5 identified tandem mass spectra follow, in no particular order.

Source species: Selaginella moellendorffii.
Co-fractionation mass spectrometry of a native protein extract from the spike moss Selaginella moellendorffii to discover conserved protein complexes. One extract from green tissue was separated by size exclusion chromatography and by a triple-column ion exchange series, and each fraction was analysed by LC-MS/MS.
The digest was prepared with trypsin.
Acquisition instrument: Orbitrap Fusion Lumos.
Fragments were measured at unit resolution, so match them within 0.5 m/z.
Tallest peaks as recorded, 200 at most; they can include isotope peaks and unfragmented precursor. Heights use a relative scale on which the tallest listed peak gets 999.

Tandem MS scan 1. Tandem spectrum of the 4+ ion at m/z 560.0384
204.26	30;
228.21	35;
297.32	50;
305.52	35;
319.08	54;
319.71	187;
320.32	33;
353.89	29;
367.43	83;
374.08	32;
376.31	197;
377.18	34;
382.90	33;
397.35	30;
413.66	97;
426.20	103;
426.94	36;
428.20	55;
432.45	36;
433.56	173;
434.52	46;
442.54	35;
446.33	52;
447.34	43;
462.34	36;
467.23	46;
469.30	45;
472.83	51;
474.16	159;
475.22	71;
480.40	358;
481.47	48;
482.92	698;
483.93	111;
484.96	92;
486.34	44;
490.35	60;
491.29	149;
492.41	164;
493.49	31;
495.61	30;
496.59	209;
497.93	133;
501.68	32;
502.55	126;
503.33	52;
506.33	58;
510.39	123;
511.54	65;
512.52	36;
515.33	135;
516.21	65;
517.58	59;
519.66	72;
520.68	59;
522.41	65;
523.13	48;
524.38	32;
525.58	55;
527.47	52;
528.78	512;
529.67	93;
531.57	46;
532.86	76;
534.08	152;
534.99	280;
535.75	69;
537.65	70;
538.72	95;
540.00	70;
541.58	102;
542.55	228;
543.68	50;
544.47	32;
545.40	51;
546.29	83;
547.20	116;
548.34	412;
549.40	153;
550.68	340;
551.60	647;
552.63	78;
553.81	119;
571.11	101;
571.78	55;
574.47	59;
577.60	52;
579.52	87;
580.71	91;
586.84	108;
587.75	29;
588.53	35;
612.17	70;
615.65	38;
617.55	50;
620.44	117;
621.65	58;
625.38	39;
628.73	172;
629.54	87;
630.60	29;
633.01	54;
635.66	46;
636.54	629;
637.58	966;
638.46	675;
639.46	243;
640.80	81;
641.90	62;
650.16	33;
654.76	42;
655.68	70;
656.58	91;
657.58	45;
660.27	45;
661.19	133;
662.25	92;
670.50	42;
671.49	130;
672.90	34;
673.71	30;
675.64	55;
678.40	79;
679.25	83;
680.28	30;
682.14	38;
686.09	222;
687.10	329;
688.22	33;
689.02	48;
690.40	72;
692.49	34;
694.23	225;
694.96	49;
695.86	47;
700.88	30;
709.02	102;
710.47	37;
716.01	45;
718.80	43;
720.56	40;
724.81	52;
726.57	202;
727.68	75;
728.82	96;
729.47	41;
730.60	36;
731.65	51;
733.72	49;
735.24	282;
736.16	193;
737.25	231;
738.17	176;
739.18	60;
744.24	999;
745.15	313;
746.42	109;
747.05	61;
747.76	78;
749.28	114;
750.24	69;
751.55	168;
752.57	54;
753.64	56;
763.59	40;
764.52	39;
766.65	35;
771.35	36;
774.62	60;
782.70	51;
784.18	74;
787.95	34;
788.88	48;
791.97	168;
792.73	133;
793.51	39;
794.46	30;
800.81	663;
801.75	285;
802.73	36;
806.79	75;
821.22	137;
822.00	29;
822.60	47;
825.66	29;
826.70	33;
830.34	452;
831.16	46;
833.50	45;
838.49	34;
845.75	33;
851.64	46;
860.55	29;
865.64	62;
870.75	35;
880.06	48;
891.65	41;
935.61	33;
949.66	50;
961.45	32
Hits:
- DHASVQINVGHLDSQGVYIGK (0.99)
Precursor mass error: +0.4 ppm
Explained intensity: 29%
Matched peaks: y14++ at 744.24, y12++ at 637.58, b9++ at 482.92, y15++ at 800.81, y6 at 636.54, b16++ at 830.34, y4 at 480.40, y13++ at 687.10, b13++ at 694.23, b7++ at 376.31, b8++ at 433.56, b7 at 751.55, b5 at 510.39, b6-H2O at 620.44, y5 at 579.52, b8 at 865.64, b7 M+1 at 752.57, y4 M+1 at 481.47, y2 at 204.26

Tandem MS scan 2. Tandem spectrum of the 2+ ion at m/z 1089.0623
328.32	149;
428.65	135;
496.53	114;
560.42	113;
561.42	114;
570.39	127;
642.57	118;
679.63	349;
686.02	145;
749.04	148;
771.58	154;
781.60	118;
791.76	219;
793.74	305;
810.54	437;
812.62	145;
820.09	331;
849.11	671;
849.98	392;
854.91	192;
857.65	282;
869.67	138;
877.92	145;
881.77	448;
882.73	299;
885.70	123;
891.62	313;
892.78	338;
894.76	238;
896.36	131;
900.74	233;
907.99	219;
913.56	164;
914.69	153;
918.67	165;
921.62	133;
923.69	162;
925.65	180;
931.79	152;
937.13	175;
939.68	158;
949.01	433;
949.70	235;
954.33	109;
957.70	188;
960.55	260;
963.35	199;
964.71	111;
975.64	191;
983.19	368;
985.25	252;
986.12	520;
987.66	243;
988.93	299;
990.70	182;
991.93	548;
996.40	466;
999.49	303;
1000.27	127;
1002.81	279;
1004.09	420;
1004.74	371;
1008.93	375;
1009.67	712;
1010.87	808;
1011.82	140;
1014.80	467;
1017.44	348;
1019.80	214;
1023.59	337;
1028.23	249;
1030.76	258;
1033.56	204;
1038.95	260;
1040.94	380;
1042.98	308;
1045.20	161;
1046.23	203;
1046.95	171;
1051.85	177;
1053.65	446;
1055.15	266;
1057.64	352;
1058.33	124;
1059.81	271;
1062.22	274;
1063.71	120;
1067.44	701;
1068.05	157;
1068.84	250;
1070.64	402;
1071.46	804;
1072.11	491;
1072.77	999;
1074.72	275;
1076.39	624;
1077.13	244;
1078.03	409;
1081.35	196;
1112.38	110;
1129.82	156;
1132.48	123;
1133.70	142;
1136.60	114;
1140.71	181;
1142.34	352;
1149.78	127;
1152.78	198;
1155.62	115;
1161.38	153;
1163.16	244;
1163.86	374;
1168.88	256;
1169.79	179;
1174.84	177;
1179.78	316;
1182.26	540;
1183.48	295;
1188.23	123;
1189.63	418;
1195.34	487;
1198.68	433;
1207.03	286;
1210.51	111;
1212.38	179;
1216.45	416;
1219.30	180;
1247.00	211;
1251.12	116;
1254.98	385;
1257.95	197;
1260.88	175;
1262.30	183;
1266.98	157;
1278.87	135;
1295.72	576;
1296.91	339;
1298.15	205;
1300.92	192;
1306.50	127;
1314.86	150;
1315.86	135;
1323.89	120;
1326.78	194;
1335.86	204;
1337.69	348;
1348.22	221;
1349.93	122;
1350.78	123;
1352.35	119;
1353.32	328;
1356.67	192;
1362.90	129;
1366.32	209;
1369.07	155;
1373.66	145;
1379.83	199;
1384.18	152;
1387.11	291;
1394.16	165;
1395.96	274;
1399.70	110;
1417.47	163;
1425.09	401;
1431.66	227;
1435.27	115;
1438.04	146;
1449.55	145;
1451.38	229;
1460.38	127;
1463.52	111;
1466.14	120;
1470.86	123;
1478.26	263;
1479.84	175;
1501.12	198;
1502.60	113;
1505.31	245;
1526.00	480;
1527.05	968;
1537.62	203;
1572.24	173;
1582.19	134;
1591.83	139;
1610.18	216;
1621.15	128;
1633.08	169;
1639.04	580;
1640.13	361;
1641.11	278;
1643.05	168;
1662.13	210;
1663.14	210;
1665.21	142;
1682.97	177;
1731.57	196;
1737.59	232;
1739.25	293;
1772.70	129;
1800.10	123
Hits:
- VSGPVVIAENMAGAAMYELVR (0.90)
Precursor mass error: +3.7 ppm
Explained intensity: 11%
Matched peaks: y9 at 1009.67, y15 at 1639.04, y14 at 1526.00, y19++ at 996.40, y7 at 881.77, y6 at 810.54, y15 M+1 at 1640.13, y5 at 679.63, y15++ at 820.09, y7 M+1 at 882.73, b12 at 1168.88, b10-NH3 at 949.70, b17 at 1662.13, b17 M+1 at 1663.14, b12 M+1 at 1169.79, b14-H2O at 1278.87, b15-H2O at 1349.93

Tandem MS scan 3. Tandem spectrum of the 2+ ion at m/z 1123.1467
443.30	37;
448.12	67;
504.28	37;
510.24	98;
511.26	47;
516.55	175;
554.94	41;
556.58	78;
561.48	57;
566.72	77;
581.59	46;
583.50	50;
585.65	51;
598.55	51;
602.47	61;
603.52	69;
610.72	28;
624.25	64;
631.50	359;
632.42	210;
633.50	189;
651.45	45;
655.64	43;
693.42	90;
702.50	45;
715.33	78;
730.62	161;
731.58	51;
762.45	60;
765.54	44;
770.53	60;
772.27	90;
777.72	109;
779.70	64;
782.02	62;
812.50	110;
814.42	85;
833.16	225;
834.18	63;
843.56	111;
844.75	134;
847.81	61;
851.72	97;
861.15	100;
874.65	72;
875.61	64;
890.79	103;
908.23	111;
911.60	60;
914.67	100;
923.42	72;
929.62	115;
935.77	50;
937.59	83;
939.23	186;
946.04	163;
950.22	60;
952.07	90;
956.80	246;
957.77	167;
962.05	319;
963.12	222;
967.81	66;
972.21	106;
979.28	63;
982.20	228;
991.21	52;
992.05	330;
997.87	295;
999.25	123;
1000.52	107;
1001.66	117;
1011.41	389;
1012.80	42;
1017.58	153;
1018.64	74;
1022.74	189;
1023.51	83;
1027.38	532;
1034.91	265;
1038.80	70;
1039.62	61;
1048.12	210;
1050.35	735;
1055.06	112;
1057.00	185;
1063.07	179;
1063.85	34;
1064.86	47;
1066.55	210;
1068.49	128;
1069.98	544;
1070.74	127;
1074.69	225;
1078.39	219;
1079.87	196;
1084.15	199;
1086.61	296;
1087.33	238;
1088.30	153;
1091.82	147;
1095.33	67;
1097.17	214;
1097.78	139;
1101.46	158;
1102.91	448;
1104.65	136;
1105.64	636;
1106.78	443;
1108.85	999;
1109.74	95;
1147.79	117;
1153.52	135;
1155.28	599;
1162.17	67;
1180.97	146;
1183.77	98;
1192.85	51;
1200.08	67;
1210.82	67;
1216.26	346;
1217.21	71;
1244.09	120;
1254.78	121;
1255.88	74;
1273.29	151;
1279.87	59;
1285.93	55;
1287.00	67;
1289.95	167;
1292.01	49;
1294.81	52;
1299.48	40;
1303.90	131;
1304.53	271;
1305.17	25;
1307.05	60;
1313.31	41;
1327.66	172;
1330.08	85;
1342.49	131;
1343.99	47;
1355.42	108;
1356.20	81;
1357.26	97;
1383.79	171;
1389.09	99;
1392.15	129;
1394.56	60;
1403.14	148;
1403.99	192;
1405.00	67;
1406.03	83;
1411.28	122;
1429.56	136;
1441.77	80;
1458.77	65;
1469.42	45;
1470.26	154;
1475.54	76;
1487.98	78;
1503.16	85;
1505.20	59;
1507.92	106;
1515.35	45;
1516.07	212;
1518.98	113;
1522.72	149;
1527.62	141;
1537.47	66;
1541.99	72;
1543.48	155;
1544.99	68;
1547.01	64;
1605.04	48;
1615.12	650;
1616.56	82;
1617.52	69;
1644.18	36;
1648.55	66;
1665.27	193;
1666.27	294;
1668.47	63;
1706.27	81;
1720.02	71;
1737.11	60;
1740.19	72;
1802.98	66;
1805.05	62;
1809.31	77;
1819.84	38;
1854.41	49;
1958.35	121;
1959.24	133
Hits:
- [-17.0265]-QIVDAAPVIASQLLLVDEVIR (0.99)
Precursor mass error: +2.6 ppm
Explained intensity: 17%
Matched peaks: b16 at 1615.12, y9 at 1069.98, y19++ at 1011.41, y5 at 631.50, y8 at 956.80, y15++ at 833.16, b15 at 1516.07, y15 at 1665.27, y4 at 516.55, b13 at 1289.95, y8 M+1 at 957.77, y6 at 730.62, b14 at 1403.14, b19 M+1 at 1959.24, b19 at 1958.35, y7 at 843.56, b8 at 777.72, b9 at 890.79, b5 at 510.24, y6 M+1 at 731.58, b6 at 581.59

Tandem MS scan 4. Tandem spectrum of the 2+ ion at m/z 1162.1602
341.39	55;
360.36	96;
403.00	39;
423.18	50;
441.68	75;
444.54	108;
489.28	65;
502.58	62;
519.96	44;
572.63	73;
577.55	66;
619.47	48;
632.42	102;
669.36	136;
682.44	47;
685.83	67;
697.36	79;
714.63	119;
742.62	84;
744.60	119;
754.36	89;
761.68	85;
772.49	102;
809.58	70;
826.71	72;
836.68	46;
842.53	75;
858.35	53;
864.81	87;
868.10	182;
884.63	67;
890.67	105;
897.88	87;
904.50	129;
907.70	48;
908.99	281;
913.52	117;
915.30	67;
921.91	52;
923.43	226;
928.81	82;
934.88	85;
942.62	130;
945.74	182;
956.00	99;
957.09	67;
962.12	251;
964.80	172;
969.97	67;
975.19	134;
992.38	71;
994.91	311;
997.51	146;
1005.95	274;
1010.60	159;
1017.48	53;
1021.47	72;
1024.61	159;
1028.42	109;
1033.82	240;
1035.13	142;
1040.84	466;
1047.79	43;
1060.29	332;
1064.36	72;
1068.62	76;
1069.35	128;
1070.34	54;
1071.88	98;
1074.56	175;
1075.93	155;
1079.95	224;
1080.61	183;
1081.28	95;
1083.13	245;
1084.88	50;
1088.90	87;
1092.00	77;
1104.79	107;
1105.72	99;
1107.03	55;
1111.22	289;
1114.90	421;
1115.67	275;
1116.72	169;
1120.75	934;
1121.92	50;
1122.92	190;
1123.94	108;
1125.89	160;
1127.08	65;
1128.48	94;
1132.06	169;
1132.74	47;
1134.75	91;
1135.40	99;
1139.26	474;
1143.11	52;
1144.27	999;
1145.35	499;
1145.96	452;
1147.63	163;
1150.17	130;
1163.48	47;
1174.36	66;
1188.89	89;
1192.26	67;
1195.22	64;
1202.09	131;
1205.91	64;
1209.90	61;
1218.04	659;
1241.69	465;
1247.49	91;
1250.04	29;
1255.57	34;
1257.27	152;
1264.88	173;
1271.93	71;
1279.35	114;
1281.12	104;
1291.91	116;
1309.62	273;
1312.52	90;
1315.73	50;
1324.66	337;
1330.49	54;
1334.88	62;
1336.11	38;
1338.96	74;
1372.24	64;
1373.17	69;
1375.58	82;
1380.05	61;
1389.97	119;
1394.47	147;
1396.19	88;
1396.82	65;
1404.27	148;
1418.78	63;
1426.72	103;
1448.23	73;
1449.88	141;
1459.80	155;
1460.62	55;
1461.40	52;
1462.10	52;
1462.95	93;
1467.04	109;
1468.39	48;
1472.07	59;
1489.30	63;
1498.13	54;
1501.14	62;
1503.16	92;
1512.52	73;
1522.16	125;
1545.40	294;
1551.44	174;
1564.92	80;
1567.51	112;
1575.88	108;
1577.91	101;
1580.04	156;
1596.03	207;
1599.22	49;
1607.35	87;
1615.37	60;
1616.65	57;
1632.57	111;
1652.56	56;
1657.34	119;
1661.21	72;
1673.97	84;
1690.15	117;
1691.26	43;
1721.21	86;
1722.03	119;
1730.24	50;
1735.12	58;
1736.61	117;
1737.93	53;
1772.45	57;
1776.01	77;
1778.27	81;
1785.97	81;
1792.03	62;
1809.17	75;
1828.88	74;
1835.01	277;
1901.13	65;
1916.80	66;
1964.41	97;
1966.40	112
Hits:
- SAPLLLIAEDVSGEALATLVVNK (0.90)
Precursor mass error: +0.5 ppm
Explained intensity: 5%
Matched peaks: y11 at 1114.90, y21++ at 1083.13, b16 at 1580.04, y7 at 744.60, b9-H2O at 890.67, y3 at 360.36

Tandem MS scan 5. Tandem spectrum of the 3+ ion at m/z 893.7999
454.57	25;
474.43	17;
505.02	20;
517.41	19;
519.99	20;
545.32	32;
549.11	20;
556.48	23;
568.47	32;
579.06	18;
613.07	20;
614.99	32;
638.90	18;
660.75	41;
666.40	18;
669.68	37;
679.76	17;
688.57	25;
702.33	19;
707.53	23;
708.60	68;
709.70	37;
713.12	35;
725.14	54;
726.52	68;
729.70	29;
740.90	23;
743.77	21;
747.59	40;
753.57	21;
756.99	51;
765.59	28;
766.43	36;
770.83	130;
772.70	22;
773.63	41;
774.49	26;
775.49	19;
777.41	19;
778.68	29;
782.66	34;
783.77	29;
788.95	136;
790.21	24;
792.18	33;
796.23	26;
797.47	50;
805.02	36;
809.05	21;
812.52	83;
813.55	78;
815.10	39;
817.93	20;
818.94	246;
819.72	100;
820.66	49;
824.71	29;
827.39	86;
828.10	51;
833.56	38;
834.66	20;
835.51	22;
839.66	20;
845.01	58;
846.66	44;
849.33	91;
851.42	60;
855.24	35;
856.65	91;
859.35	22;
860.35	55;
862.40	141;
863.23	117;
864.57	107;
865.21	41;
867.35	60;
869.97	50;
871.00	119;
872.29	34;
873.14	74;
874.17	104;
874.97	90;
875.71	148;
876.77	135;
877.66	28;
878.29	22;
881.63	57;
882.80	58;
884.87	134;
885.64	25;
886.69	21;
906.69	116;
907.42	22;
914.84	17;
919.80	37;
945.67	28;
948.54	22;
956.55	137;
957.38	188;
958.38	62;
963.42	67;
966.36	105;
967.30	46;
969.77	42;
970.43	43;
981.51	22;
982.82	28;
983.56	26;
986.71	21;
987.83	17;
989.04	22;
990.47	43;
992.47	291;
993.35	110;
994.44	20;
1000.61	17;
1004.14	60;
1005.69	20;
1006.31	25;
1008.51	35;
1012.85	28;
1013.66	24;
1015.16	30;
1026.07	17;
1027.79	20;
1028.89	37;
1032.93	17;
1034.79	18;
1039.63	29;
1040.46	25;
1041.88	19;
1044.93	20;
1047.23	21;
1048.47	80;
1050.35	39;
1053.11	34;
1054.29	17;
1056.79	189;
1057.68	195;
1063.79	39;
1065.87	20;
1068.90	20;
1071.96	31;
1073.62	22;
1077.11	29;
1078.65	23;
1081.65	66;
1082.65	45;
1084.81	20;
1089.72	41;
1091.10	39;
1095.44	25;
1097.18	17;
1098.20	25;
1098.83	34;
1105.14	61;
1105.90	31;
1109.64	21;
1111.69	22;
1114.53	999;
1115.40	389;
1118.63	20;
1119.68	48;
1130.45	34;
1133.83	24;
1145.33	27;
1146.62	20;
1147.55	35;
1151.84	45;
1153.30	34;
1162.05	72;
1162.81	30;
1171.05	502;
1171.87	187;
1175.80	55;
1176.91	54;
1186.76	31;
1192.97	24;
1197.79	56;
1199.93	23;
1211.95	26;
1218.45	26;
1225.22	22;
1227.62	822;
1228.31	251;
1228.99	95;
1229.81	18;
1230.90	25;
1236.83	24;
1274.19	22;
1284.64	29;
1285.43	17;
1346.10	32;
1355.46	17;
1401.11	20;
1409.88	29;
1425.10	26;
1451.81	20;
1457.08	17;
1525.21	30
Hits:
- ILLLDEATSALDAESEHVVQAALDR (0.99)
Precursor mass error: +0.6 ppm
Explained intensity: 21%
Matched peaks: y21++ at 1114.53, y22++ at 1171.05, y19++ at 992.47, y20++ at 1056.79, y16++ at 862.40, b9 or y18++ at 956.55, y14++ at 770.83, y15++ or b16-H2O++ at 827.39, y9 at 1008.51, y5 at 545.32, b5 at 568.47